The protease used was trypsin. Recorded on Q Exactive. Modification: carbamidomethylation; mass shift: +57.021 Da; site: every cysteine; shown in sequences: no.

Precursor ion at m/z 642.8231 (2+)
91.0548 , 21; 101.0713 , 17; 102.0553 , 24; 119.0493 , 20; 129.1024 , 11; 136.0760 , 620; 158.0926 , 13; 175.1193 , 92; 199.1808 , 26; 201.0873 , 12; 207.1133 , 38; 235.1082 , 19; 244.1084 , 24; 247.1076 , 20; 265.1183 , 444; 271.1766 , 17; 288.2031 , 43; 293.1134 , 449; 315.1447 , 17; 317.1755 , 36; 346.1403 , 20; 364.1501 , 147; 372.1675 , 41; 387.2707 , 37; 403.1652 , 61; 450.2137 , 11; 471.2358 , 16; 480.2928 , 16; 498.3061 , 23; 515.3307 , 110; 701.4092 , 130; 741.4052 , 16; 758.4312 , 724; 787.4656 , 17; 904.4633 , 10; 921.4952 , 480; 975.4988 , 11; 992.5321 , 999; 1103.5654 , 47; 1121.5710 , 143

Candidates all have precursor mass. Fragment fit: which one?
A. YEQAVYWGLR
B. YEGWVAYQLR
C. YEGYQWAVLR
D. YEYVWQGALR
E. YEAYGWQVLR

E
Matched fragment ions of the b and y series: 5 for A, 5 for B, 6 for C, 5 for D and 11 for E.

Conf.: 99%
Labelled peaks: 101.0713 [Q immonium], 102.0553 [E immonium], 136.0760 [Y immonium], 158.0926 [y1-NH3], 175.1193 [y1], 201.0873 [EA internal], 207.1133 [AY-CO internal], 235.1082 [AY internal], 244.1084 [GW internal], 265.1183 [a2], 271.1766 [y2-NH3], 288.2031 [y2], 293.1134 [b2], 315.1447 [WQ internal], 346.1403 [b3-H2O], 364.1501 [b3], 372.1675 [GWQ internal], 387.2707 [y3], 471.2358 [GWQV internal], 498.3061 [y4-NH3], 515.3307 [y4], 701.4092 [y5], 741.4052 [y6-NH3], 758.4312 [y6], 904.4633 [y7-NH3], 921.4952 [y7], 975.4988 [y8-NH3], 992.5321 [y8], 1103.5654 [y9-H2O], 1121.5710 [y9]